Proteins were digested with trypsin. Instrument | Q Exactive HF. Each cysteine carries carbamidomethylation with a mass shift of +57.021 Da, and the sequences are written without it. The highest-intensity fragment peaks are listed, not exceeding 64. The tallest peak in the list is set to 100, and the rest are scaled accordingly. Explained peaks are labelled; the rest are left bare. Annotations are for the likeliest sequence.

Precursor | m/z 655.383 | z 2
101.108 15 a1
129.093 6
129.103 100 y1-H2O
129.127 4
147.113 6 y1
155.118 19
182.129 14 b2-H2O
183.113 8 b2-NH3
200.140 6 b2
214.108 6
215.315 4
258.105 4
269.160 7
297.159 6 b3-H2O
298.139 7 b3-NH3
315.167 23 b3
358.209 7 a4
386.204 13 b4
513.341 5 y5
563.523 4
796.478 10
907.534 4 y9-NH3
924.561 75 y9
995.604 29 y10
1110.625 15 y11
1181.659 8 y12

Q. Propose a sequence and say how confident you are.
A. KADAPASRPGVLK (confidence 99%)

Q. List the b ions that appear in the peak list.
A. b2, b3 and b4.

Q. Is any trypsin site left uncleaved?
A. 1, after K1.

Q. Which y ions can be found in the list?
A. y1, y5, y9, y10, y11 and y12.